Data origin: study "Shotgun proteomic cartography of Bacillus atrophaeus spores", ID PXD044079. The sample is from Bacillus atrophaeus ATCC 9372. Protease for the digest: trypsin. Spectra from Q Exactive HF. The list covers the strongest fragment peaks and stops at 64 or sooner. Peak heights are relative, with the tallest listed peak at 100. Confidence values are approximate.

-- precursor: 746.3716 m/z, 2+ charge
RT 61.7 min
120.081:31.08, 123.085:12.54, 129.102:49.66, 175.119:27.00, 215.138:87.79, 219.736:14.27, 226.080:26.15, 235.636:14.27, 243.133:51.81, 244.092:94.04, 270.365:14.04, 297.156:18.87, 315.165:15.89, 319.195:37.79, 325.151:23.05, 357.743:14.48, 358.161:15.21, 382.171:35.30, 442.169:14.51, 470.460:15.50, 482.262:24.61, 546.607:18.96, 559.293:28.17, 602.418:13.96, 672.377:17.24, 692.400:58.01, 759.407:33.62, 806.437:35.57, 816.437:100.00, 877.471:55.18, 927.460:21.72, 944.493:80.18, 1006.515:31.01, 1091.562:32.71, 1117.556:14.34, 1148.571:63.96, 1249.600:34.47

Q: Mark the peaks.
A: 319.195 (y3 +TAK), 482.262 (y4 +Y), 692.400 (y6 +PL), 806.437 (y7 +N), 877.471 (y8 +A), 1006.515 (y9 +E), 1249.600 (y11 +DQ), 243.133 (b2 +IE), 358.161 (b3 +D), 129.102 (y1-H2O), 1117.556 (y10-NH3), 215.138 (a2)

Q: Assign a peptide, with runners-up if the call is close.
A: IEDQEANPLYTAK
Confidence in the match: 99%
Other candidates: none in contention

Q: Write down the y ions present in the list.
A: y3, y4, y6, y7, y8, y9 and y11.

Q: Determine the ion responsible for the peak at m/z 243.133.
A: Identity of m/z 243.133: b2 - the first 2 residues (IE), charge 1+.

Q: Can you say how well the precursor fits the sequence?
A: Against the calculated m/z of 746.3699, the error is +2.3 ppm.

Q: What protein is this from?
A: Phenylalanine--tRNA ligase beta subunit (pheT, A0ABM5LZQ7), residues 216 to 228.